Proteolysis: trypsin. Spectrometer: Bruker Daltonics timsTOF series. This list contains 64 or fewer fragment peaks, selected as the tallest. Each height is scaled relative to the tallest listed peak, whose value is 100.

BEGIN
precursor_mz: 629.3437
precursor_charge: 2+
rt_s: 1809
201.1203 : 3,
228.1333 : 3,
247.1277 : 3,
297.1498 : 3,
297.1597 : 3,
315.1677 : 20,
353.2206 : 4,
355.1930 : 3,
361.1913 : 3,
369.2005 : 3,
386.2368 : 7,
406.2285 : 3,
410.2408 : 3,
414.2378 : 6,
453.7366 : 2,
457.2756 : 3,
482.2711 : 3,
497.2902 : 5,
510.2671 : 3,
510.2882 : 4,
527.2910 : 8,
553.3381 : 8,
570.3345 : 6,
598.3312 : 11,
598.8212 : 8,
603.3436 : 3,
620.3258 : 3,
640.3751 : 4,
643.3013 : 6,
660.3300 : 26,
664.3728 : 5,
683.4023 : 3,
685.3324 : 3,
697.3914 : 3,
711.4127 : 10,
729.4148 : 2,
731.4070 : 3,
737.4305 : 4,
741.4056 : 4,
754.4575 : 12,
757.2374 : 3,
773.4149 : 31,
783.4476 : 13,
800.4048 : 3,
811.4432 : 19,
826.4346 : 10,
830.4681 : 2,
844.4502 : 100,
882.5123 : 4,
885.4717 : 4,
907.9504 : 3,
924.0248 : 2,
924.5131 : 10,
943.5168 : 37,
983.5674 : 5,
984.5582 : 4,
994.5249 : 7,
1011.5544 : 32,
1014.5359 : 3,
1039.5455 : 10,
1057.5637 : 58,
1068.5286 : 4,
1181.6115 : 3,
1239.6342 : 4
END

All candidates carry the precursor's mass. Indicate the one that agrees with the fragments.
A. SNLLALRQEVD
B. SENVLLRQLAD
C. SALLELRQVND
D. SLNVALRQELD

Option D, SLNVALRQELD.

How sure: very high, 99%
Assignments:
* 201.1203 = b2
* 228.1333 = internal-LN
* 247.1277 = y2
* 297.1597 = b3-H2O
* 315.1677 = b3
* 386.2368 = a4
* 414.2378 = b4
* 527.2910 = internal-LRQE
* 643.3013 = y5-NH3
* 660.3300 = y5
* 737.4305 = b7-NH3
* 754.4575 = b7
* 773.4149 = y6
* 826.4346 = y7-H2O
* 844.4502 = y7
* 882.5123 = b8
* 943.5168 = y8
* 983.5674 = a9
* 994.5249 = b9-NH3
* 1011.5544 = b9
* 1039.5455 = y9-H2O
* 1057.5637 = y9